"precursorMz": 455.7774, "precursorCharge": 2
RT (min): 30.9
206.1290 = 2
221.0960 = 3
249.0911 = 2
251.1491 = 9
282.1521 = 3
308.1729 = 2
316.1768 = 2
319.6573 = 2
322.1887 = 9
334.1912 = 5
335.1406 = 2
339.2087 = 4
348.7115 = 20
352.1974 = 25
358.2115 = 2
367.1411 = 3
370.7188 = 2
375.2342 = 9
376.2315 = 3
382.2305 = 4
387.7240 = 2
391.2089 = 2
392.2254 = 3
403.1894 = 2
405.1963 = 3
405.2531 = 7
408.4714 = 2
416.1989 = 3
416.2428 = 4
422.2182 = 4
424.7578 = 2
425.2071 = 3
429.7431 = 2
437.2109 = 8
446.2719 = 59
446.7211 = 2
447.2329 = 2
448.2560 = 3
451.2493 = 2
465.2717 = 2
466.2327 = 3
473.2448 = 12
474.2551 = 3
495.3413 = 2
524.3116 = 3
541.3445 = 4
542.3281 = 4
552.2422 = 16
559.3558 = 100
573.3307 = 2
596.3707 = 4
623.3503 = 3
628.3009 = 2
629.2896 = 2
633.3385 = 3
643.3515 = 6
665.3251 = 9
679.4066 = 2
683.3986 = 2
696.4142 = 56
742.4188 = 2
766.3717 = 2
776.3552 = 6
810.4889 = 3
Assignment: TLHLASIR (0.99)
Modified residues: none; Molecular formula: C40H71N13O11; Calculated monoisotopic mass: 909.5396 Da; Error: +0.7 ppm; Bond coverage: 6 of 7; From protein: Histidine decarboxylase (CE91St7_03630, A0A076J249); Species: Phocaeicola dorei; Order not shown by the fragments: I7-R8
Peak assignments:
206.1290 = 2 unknown
221.0960 = 3 unknown
249.0911 = 2 unknown
251.1491 = 9 int(LH)
282.1521 = 3 unknown
308.1729 = 2 unknown
316.1768 = 2 unknown
319.6573 = 2 unknown
322.1887 = 9 int(HLA)
334.1912 = 5 b3-H2O
335.1406 = 2 unknown
339.2087 = 4 unknown
348.7115 = 20 y6++
352.1974 = 25 b3
358.2115 = 2 y3-NH3
367.1411 = 3 unknown
370.7188 = 2 unknown
375.2342 = 9 y3
376.2315 = 3 unknown
382.2305 = 4 unknown
387.7240 = 2 unknown
391.2089 = 2 unknown
392.2254 = 3 unknown
403.1894 = 2 unknown
405.1963 = 3 unknown
405.2531 = 7 y7++
408.4714 = 2 unknown
416.1989 = 3 unknown
416.2428 = 4 unknown
422.2182 = 4 unknown
424.7578 = 2 unknown
425.2071 = 3 unknown
429.7431 = 2 unknown
437.2109 = 8 unknown
446.2719 = 59 y4
446.7211 = 2 unknown
447.2329 = 2 unknown
448.2560 = 3 unknown
451.2493 = 2 unknown
465.2717 = 2 unknown
466.2327 = 3 unknown
473.2448 = 12 unknown
474.2551 = 3 unknown
495.3413 = 2 unknown
524.3116 = 3 unknown
541.3445 = 4 y5-H2O
542.3281 = 4 y5-NH3
552.2422 = 16 unknown
559.3558 = 100 y5
573.3307 = 2 unknown
596.3707 = 4 unknown
623.3503 = 3 b6
628.3009 = 2 unknown
629.2896 = 2 unknown
633.3385 = 3 unknown
643.3515 = 6 unknown
665.3251 = 9 unknown
679.4066 = 2 unknown
683.3986 = 2 unknown
696.4142 = 56 y6
742.4188 = 2 unknown
766.3717 = 2 unknown
776.3552 = 6 unknown
810.4889 = 3 unknown

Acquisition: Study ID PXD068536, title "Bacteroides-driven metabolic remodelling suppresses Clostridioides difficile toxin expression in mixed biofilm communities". Organism of origin: Phocaeicola dorei CL02T00C15. For digestion, trypsin was used. Instrument: timsTOF Pro.